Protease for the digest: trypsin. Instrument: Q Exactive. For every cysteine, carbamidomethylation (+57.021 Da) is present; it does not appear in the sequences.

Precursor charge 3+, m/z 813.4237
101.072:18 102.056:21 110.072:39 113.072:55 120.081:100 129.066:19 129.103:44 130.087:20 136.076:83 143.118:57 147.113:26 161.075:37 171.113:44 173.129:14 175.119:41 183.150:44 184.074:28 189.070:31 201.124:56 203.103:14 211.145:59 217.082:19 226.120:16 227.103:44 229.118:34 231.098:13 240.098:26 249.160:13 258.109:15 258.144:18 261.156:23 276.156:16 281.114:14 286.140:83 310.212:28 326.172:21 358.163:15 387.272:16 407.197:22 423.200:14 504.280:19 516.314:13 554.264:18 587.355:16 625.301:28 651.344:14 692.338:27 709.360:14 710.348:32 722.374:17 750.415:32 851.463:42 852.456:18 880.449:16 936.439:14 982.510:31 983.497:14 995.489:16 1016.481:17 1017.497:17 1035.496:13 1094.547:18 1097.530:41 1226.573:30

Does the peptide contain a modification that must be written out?
Yes, the peptide bears deamidation on Q3.

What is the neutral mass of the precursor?
Multiplying (m/z − 1.00728) by 3 gives a neutral mass of 2437.249 Da.

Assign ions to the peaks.
102.056 [E immonium], 110.072 [H immonium], 120.081 [F immonium], 129.103 [y1-H2O+], 130.087 [y1-NH3+], 147.113 [y1+], 261.156 [y2+], 310.212 [VPL internal], 326.172 [y6++], 423.200 [b4+], 504.280 [y5+], 651.344 [y6+], 692.338 [b7-H2O+], 710.348 [b7+], 722.374 [y7+], 880.449 [y9+], 936.439 [b9+], 995.489 [y10+], 1017.497 [b10-H2O+], 1035.496 [b10+], 1094.547 [y11+]

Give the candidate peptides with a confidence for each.
GHQ(deam)VSTVPEVPLVVDSAAFSGVNK (0.90)

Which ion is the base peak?
The peak at m/z 120.081 comes from F immonium, that is, the immonium ion of phenylalanine.

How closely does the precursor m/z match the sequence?
The m/z calculates to 813.4236, so the error is +0.2 ppm.